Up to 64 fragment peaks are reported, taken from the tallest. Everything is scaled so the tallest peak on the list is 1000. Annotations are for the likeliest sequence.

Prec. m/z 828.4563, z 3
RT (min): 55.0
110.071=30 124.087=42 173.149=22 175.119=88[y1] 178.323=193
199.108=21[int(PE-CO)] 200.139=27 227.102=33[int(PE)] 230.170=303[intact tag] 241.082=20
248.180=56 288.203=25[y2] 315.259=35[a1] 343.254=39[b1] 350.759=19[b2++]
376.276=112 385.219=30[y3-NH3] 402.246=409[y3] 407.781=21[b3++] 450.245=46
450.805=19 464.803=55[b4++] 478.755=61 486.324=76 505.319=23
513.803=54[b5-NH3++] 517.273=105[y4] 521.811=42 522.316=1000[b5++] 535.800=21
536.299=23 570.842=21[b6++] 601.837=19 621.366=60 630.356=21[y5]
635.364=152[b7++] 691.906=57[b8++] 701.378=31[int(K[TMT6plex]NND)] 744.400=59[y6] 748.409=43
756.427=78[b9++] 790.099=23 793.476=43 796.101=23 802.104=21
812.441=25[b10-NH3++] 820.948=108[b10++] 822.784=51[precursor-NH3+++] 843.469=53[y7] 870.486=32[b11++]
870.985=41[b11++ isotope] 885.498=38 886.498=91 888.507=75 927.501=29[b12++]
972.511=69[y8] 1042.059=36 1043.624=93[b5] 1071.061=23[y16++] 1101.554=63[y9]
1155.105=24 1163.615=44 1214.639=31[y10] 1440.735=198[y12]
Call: [TMT6plex]-IK[TMT6plex]NNDPELEEVNLN[Deamidated]NIR, confident, 99%
Modifications: a TMT 6/10/11-plex tag on the N-terminus, a TMT 6/10/11-plex tag on K2 and deamidation on N14 | Molecular formula: C101[13C]8H181N27[15N]2O36 | Theoretical neutral mass: 2482.3433 Da | Precursor error: +1.5 ppm | Bond coverage: 16 of 16 | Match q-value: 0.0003 | Protein match: Tropomodulin-1 (Tmod1, P49813) | Species: Mus musculus | Precursor neutral mass: 2482.347 Da

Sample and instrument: organism=Mus musculus. Recorded for this sample: strain: C57BL/6J; material: quadriceps muscle; extract: TiO2 phosphopeptide enrichment (acetyl-lysine flow-through); sex: male; mixed groups: young, aged, aged + Corylin, pooled reference. Digestion enzyme: trypsin. Spectra were acquired on Orbitrap Fusion Lumos.